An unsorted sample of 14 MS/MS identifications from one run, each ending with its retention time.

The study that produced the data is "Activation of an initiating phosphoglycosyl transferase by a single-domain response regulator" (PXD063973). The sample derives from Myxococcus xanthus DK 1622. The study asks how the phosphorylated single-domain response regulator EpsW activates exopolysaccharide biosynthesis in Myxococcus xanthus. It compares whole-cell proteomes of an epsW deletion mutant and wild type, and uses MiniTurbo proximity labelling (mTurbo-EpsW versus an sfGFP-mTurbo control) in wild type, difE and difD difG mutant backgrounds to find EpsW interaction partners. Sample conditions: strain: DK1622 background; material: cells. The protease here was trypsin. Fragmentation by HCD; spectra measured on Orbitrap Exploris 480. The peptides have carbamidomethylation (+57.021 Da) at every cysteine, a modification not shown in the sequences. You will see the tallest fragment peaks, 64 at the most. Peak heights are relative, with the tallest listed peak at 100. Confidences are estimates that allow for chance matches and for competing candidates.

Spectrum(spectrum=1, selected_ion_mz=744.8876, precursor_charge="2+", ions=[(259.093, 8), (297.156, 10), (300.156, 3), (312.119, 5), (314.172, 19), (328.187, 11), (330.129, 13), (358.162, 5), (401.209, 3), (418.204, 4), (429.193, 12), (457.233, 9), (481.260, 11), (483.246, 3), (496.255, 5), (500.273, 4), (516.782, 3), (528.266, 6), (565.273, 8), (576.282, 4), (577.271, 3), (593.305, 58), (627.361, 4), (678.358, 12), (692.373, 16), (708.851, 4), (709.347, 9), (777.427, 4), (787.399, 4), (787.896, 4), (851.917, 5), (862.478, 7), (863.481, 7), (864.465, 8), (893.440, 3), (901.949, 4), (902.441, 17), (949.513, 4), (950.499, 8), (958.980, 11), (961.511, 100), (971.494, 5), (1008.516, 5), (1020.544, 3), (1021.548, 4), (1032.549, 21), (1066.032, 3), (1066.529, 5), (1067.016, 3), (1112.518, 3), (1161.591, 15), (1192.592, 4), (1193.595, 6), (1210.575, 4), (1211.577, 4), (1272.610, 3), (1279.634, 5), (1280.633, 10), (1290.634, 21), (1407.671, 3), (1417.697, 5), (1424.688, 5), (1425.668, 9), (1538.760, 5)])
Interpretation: VVEEAPSVLFADGR
Probability: 99%
Close rivals: none
Peak labels: 418.204 is y4, 565.273 is y5, 678.358 is y6, 777.427 is y7, 864.465 is y8, 961.511 is y9, 481.260 is y9(2+), 1032.549 is y10, 516.782 is y10(2+), 1161.591 is y11, 1290.634 is y12, 328.187 is b3, 457.233 is b4, 528.266 is b5, 500.273 is a5, 259.093 is int(EE), 312.119 is int(EEA-H2O), 330.129 is int(EEA), 358.162 is int(VEE)
Probable co-eluting peptide: VDVLTEGVHSGDASGIVPSSFR, 3+, precursor 743.71. Ions: 314.172 is b3, 496.255 is y4, 593.305 is y5, 692.373 is y6, 862.478 is y8, 949.513 is y9, 950.499 is b9, 1020.544 is y10, 1192.592 is y12, 1279.634 is y13
RT (min): 27.2

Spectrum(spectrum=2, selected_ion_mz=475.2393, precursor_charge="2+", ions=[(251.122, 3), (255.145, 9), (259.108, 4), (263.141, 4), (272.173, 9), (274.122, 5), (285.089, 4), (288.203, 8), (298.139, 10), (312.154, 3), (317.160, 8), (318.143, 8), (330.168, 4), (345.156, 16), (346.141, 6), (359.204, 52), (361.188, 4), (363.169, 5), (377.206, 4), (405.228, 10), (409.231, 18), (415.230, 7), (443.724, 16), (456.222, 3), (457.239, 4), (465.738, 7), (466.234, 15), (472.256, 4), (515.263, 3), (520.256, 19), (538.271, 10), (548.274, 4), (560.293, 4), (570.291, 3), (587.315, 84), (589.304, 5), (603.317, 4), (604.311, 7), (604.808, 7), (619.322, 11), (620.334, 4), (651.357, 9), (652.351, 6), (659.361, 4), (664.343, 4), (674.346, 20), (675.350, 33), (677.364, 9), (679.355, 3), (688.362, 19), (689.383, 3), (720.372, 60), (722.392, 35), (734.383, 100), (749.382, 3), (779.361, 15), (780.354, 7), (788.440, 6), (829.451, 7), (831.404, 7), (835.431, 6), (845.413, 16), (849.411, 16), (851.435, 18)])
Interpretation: NTFIDSPR
Probability: 98%
Close rivals: none
Peak labels: 272.173 is y2, 359.204 is y3, 587.315 is y5, 734.383 is y6, 835.431 is y7, 363.169 is b3, 255.145 is y2-NH3, 456.222 is y4-H2O, 570.291 is y5-NH3, 345.156 is b3-H2O, 346.141 is b3-NH3, 466.234 is p-H2O(2+)
RT (min): 16.8

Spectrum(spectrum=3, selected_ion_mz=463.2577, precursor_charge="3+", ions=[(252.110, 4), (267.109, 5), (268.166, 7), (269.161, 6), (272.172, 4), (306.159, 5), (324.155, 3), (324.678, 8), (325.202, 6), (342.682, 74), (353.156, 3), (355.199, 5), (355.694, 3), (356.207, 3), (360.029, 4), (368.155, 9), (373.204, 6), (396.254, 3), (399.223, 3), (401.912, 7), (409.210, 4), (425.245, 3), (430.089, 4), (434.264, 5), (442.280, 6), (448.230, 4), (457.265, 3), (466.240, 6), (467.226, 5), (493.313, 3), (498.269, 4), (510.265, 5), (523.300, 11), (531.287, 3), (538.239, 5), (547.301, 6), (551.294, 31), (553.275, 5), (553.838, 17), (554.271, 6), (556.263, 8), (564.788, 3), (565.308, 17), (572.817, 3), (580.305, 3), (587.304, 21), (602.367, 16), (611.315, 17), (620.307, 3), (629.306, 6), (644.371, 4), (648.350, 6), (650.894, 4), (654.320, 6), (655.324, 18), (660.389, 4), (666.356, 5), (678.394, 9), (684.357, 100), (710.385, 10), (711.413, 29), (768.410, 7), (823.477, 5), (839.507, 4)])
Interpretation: GGHTLVLVTHEPK
Probability: 90%
Close rivals: none
Peak labels: 373.204 is y3, 510.265 is y4, 611.315 is y5, 306.159 is y5(2+), 710.385 is y6, 355.694 is y6(2+), 823.477 is y7, 425.245 is y11(3+), 252.110 is b3, 353.156 is b4, 466.240 is b5, 565.308 is b6, 678.394 is b7, 572.817 is b11(2+), 355.199 is y3-H2O, 448.230 is b5-H2O, 547.301 is b6-H2O, 660.389 is b7-H2O, 457.265 is p-H2O(3+)
RT (min): 15.2

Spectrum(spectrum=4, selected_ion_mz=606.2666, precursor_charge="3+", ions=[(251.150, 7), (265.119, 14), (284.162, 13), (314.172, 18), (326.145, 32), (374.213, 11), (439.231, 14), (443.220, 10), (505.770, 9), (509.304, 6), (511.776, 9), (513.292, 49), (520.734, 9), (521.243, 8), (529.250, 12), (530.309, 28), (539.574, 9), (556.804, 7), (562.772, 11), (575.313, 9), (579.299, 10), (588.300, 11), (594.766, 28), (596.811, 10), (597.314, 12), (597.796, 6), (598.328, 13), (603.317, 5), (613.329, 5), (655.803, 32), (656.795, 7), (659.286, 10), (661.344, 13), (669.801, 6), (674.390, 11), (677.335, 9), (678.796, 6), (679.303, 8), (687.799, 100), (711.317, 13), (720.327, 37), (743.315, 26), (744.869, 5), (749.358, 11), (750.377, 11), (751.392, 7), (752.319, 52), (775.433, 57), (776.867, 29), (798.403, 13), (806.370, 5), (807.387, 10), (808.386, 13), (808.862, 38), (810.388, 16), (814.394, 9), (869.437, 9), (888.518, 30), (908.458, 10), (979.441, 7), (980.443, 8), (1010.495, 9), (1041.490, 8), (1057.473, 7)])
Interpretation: AEIEGEM[Oxidation]GDAHMGVQAR
Probability: 90%
Close rivals: none
Peak labels: 374.213 is y3, 530.309 is y5, 661.344 is y6, 798.403 is y7, 869.437 is y8, 1041.490 is y10, 521.243 is y10(2+), 594.766 is y11(2+), 659.286 is y12(2+), 687.799 is y13(2+), 752.319 is y14(2+), 808.862 is y15(2+), 539.574 is y15(3+), 314.172 is b3, 655.803 is y13-CH4SO(2+), 678.796 is y13-H2O(2+), 743.315 is y14-H2O(2+), 776.867 is y15-CH4SO(2+), 679.303 is y13-H2O(2+) isotope
RT (min): 14.9

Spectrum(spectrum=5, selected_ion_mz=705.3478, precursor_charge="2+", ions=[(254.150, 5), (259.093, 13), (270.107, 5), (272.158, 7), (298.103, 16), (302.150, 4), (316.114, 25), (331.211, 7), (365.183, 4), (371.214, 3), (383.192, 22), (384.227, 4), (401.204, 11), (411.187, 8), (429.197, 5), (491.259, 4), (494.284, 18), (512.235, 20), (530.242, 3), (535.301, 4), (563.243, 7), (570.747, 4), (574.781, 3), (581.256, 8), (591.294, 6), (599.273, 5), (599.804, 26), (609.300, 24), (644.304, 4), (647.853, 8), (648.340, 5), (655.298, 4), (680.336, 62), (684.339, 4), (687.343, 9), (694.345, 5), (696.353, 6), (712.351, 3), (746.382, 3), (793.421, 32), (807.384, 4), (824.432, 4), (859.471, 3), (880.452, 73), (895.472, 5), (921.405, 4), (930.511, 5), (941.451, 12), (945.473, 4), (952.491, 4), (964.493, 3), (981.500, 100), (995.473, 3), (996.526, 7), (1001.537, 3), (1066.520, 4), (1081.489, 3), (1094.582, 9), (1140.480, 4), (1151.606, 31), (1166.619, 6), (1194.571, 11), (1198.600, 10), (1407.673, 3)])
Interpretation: EEGLTSLADYVGR
Probability: 99%
Close rivals: none
Peak labels: 331.211 is y3, 609.300 is y5, 680.336 is y6, 793.421 is y7, 880.452 is y8, 981.500 is y9, 491.259 is y9(2+), 1094.582 is y10, 1151.606 is y11, 259.093 is b2, 316.114 is b3, 429.197 is b4, 530.242 is b5, 591.294 is y5-H2O, 298.103 is b3-H2O, 411.187 is b4-H2O, 512.235 is b5-H2O, 599.273 is b6-H2O, 712.351 is b7-H2O, 401.204 is a4, 254.150 is int(GLT-H2O), 272.158 is int(GLT)
RT (min): 28.5

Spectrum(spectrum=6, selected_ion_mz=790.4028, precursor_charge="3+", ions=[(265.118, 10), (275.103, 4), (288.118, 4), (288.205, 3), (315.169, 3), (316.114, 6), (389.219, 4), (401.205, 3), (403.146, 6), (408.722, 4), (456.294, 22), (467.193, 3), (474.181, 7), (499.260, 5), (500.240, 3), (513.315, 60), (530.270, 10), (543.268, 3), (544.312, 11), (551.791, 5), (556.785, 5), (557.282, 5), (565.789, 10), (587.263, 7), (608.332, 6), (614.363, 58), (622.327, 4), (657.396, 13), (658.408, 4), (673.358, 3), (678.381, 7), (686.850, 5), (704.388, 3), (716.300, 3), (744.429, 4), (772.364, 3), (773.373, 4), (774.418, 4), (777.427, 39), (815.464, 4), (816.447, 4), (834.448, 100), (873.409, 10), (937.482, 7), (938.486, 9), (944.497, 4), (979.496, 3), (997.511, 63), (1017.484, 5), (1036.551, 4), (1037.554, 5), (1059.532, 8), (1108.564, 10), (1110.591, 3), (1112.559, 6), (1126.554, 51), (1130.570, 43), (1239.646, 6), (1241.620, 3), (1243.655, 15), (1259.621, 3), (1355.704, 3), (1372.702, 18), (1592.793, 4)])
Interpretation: TKGTGVISAEDAIEYGYTGPALR
Probability: 99%
Close rivals: none
Peak labels: 288.205 is y2, 456.294 is y4, 513.315 is y5, 614.363 is y6, 777.427 is y7, 389.219 is y7(2+), 834.448 is y8, 997.511 is y9, 499.260 is y9(2+), 1126.554 is y10, 1239.646 is y11, 544.312 is b6, 657.396 is b7, 744.429 is b8, 815.464 is b9, 1059.532 is b11, 530.270 is b11(2+), 1130.570 is b12, 565.789 is b12(2+), 1243.655 is b13, 622.327 is b13(2+), 1372.702 is b14, 686.850 is b14(2+), 1592.793 is b16, 408.722 is y8-H2O(2+), 979.496 is y9-H2O, 1112.559 is b12-H2O, 556.785 is b12-H2O(2+), 265.118 is int(YT), 288.118 is int(SAE), 315.169 is int(GTGV), 316.114 is int(AED), 401.205 is int(ISAE), 403.146 is int(SAED), 557.282 is b12-H2O(2+) isotope
RT (min): 27.2

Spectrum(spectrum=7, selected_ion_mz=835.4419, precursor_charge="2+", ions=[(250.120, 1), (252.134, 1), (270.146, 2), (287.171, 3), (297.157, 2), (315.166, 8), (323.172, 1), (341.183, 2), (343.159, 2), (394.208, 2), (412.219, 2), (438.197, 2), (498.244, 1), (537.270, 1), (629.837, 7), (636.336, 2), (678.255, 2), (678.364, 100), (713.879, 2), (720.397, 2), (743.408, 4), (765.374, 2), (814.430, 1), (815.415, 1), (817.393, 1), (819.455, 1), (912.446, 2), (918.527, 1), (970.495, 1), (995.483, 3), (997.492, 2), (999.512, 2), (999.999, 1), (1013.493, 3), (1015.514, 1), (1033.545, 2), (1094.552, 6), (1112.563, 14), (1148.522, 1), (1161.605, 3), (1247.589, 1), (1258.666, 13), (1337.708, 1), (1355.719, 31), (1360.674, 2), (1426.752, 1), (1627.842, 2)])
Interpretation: TAAAPPGADVVEFTVPK
Probability: 99%
Close rivals: none
Peak labels: 720.397 is y6, 819.455 is y7, 918.527 is y8, 1033.545 is y9, 1161.605 is y11, 1258.666 is y12, 629.837 is y12(2+), 1355.719 is y13, 678.364 is y13(2+), 1426.752 is y14, 713.879 is y14(2+), 315.166 is b4, 412.219 is b5, 1337.708 is y13-H2O, 297.157 is b4-H2O, 394.208 is b5-H2O, 287.171 is a4, 252.134 is int(PPG), 323.172 is int(APPG), 343.159 is int(GADV), 438.197 is int(PPGAD), 537.270 is int(PPGADV)
RT (min): 28.5

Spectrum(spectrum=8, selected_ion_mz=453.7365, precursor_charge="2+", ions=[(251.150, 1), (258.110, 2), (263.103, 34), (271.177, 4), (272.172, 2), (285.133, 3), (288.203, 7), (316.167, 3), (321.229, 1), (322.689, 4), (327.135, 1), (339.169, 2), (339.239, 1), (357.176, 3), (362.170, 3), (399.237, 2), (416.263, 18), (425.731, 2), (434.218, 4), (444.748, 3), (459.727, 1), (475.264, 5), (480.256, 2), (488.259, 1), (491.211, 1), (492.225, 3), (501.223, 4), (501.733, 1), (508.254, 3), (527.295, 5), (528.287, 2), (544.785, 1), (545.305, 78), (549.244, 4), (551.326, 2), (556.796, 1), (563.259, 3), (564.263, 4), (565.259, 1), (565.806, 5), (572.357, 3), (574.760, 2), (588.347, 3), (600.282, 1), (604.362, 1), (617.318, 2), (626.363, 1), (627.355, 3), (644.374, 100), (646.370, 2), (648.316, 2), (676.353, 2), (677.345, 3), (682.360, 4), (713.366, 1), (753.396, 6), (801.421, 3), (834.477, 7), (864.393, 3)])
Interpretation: DFVEQIR
Probability: 99%
Close rivals: none
Peak labels: 288.203 is y2, 416.263 is y3, 545.305 is y4, 644.374 is y5, 322.689 is y5(2+), 263.103 is b2, 362.170 is b3, 491.211 is b4, 271.177 is y2-NH3, 399.237 is y3-NH3, 527.295 is y4-H2O, 626.363 is y5-H2O, 258.110 is int(EQ), 339.169 is int(VEQ-H2O), 357.176 is int(VEQ)
RT (min): 20.2

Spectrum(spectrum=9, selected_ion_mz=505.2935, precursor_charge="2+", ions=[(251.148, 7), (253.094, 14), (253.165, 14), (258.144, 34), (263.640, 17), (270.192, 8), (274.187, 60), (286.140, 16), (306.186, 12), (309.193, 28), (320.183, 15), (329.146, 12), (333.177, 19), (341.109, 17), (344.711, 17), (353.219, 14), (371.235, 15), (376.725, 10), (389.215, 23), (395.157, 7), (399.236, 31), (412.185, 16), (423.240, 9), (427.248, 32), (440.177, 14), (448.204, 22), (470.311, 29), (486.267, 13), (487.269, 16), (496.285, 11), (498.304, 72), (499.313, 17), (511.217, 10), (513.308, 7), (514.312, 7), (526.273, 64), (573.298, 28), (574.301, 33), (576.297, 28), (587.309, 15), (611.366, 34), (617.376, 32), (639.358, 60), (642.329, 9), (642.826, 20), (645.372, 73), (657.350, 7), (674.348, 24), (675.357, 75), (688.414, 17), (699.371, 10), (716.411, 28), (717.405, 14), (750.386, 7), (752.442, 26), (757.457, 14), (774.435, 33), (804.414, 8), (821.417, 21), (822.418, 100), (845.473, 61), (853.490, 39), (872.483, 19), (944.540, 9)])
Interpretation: GVTLLHVDR
Probability: 98%
Close rivals: none
Peak labels: 389.215 is y3, 526.273 is y4, 263.640 is y4(2+), 639.358 is y5, 320.183 is y5(2+), 752.442 is y6, 376.725 is y6(2+), 853.490 is y7, 427.248 is y7(2+), 258.144 is b3, 353.219 is b4-H2O, 496.285 is p-H2O(2+)
Probable co-eluting peptide: SVFTSPDVR, 2+, precursor 504.26. Ions: 274.187 is y2, 486.267 is y4, 573.298 is y5, 674.348 is y6, 821.417 is y7
RT (min): 18.7

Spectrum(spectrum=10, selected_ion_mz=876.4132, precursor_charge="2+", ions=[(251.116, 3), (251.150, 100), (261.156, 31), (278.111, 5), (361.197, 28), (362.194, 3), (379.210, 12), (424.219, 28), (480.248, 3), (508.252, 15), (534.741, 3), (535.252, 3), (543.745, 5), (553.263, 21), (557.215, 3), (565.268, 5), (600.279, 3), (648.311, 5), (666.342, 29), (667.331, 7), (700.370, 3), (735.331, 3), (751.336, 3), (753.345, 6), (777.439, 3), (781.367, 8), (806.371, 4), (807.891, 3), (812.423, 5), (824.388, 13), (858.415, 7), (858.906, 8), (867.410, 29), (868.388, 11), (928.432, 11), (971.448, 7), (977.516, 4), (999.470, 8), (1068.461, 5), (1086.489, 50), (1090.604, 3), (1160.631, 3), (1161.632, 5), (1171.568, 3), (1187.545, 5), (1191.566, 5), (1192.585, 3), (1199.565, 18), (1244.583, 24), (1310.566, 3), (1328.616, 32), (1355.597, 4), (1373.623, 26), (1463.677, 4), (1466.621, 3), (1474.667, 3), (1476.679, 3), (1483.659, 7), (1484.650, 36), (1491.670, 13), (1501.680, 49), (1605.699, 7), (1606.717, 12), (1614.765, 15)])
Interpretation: HLQEGTSAFDIEYNK
Probability: 99%
Close rivals: none
Peak labels: 261.156 is y2, 424.219 is y3, 553.263 is y4, 666.342 is y5, 781.367 is y6, 928.432 is y7, 999.470 is y8, 1187.545 is y10, 1244.583 is y11, 1373.623 is y12, 1501.680 is y13, 751.336 is y13(2+), 1614.765 is y14, 807.891 is y14(2+), 251.150 is b2, 379.210 is b3, 508.252 is b4, 565.268 is b5, 753.345 is b7, 824.388 is b8, 971.448 is b9, 1086.489 is b10, 543.745 is b10(2+), 1199.565 is b11, 600.279 is b11(2+), 1328.616 is b12, 1491.670 is b13, 1605.699 is b14, 535.252 is y4-H2O, 1355.597 is y12-H2O, 1483.659 is y13-H2O, 1484.650 is y13-NH3, 361.197 is b3-H2O, 648.311 is b6-H2O, 735.331 is b7-H2O, 806.371 is b8-H2O, 1068.461 is b10-H2O, 534.741 is b10-H2O(2+), 1474.667 is b13-NH3, 1171.568 is a11, 1463.677 is a13, 867.410 is p-H2O(2+), 278.111 is int(YN)
RT (min): 20.6

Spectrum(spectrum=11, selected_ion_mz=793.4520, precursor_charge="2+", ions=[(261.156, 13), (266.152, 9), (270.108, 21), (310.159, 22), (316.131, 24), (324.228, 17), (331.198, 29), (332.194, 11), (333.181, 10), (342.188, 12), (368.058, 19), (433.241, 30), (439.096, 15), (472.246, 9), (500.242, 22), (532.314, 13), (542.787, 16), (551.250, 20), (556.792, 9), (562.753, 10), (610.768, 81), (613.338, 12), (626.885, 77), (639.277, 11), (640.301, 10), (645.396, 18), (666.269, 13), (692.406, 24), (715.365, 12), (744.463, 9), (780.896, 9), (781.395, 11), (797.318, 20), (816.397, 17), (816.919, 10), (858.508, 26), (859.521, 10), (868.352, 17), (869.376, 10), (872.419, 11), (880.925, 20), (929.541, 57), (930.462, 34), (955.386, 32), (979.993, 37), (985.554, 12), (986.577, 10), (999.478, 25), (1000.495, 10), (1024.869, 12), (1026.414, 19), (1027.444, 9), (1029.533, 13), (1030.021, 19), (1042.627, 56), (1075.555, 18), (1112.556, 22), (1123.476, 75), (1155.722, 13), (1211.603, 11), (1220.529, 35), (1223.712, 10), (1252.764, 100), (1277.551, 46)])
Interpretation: TTMPILANVLVTANK
Probability: 99%
Close rivals: none
Peak labels: 261.156 is y2, 332.194 is y3, 433.241 is y4, 532.314 is y5, 645.396 is y6, 744.463 is y7, 858.508 is y8, 929.541 is y9, 1042.627 is y10, 1155.722 is y11, 1252.764 is y12, 626.885 is y12(2+), 692.406 is y13(2+), 316.131 is b3-H2O, 324.228 is int(PIL), 342.188 is int(MPI)
RT (min): 35.6

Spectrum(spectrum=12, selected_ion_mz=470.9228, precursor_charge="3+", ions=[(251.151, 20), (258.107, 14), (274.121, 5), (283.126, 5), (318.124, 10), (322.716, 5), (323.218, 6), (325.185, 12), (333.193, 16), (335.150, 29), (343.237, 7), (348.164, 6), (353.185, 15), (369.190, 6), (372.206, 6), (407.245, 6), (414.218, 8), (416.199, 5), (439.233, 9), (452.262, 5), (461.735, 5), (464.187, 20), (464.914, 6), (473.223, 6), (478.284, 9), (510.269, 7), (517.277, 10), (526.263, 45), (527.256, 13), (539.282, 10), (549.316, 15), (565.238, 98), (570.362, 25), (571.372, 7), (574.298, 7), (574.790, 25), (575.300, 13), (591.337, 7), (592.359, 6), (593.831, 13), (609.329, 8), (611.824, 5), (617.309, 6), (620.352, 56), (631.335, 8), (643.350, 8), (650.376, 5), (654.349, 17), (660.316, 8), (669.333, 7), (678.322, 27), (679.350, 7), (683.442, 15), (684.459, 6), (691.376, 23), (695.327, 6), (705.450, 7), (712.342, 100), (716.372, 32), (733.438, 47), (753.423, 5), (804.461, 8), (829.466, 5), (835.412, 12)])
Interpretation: GVIHAAALITECR
Probability: 99%
Close rivals: none
Peak labels: 335.150 is y2, 464.187 is y3, 565.238 is y4, 283.126 is y4(2+), 678.322 is y5, 407.245 is b4, 478.284 is b5, 549.316 is b6, 620.352 is b7, 733.438 is b8, 318.124 is y2-NH3, 274.121 is y4-H2O(2+), 660.316 is y5-H2O, 592.359 is a7, 464.914 is p-H2O(3+)
RT (min): 21.7

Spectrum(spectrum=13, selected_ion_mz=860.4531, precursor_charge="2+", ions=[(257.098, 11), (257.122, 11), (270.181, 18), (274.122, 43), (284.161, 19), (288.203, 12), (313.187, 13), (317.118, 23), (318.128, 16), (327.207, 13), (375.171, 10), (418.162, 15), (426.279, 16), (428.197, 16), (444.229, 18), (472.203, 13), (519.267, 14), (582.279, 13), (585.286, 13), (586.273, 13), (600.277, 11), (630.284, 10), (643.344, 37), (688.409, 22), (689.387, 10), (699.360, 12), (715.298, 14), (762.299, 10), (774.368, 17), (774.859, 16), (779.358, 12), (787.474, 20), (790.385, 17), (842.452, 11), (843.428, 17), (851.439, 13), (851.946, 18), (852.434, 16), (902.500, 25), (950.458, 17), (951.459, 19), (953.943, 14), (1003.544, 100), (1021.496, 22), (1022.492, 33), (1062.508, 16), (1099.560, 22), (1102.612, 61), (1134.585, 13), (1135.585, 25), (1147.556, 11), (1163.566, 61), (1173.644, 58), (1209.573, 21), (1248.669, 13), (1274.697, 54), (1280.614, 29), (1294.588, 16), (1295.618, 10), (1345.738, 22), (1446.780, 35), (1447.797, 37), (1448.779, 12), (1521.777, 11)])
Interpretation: LCTATAVTDVSALEIR
Probability: 99%
Close rivals: none
Peak labels: 288.203 is y2, 688.409 is y6, 787.474 is y7, 902.500 is y8, 1003.544 is y9, 1102.612 is y10, 1173.644 is y11, 1274.697 is y12, 1345.738 is y13, 1446.780 is y14, 274.122 is b2, 375.171 is b3, 428.197 is b4-H2O, 600.277 is b6-H2O, 699.360 is b7-H2O, 851.439 is p-H2O(2+), 851.946 is p-NH3(2+)
RT (min): 29.1

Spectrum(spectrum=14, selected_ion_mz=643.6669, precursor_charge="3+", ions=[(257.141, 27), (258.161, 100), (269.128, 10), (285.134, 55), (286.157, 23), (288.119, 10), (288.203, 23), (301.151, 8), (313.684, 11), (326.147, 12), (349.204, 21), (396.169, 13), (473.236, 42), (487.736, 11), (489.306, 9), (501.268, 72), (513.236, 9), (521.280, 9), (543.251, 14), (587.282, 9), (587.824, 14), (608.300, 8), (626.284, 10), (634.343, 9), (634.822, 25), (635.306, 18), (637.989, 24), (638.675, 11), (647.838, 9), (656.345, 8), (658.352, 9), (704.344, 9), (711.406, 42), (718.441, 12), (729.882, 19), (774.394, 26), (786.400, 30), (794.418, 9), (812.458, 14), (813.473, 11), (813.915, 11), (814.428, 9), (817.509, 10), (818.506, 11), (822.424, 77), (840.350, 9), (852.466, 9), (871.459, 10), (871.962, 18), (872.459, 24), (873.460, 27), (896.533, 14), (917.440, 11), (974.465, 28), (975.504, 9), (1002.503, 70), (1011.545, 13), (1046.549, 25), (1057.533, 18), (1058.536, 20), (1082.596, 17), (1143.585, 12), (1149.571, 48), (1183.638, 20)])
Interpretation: WVGQFQTADGKPIPQEK
Probability: 99%
Close rivals: none
Peak labels: 501.268 is y4, 711.406 is y6, 896.533 is y8, 1011.545 is y9, 1082.596 is y10, 1183.638 is y11, 656.345 is y12(2+), 729.882 is y13(2+), 822.424 is y15(2+), 871.962 is y16(2+), 286.157 is b2, 647.838 is y12-NH3(2+), 813.915 is y15-NH3(2+), 258.161 is a2, 637.989 is p-NH3(3+), 288.119 is int(TAD), 872.459 is y16(2+) isotope
Probable co-eluting peptide: HFEVSMVRPNA, 2+, precursor 643.82. Ions: 285.134 is b2, 301.151 is y3, 774.394 is y7, 873.460 is y8, 1002.503 is y9, 1149.571 is y10
RT (min): 20.0